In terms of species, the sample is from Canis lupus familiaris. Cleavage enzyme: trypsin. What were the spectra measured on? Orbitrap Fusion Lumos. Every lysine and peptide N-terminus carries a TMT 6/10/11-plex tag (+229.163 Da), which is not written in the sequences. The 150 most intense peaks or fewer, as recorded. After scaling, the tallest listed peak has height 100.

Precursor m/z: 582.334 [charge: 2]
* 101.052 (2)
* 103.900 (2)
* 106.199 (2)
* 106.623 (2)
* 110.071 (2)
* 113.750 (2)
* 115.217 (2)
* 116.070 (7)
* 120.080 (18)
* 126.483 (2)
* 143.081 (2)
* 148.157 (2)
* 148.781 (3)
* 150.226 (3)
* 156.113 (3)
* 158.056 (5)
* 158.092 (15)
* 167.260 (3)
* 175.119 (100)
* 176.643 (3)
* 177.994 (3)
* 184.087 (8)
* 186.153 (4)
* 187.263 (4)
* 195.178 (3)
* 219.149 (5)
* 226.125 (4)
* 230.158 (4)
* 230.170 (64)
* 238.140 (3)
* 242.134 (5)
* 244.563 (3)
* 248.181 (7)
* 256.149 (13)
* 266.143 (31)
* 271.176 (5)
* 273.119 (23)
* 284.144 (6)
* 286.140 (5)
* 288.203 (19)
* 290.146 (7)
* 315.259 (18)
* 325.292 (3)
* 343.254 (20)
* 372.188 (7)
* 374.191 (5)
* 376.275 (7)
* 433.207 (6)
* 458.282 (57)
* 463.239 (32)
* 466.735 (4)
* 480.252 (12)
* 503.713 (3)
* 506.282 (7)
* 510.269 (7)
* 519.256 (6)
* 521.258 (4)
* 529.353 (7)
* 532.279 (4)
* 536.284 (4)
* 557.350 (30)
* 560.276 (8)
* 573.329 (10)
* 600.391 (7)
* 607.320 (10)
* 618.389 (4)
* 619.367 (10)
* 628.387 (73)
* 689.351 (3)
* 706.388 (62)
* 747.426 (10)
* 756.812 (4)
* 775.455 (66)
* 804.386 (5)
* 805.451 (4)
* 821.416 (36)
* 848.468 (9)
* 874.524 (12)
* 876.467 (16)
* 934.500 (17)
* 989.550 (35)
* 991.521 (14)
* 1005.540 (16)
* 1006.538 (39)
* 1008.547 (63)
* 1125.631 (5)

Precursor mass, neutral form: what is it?
Subtract 1.00728 from the m/z and multiply the result by 2: 1162.653 Da.

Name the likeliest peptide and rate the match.
IDVAFVDR
Probability correct: 99%

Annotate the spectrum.
175.12  y1
290.15  y2
536.28  y4
607.32  y5
706.39  y6
821.42  y7
343.25  b1
458.28  b2
557.35  b3
628.39  b4
775.46  b5
874.52  b6
989.55  b7
158.09  y1-NH3
273.12  y2-NH3
372.19  y3-NH3
519.26  y4-NH3
804.39  y7-NH3
315.26  a1
529.35  a3
600.39  a4
573.33  precursor-H2O^2
286.14  internal DVA
433.21  internal DVAF
120.08  imm. F
230.17  whole tag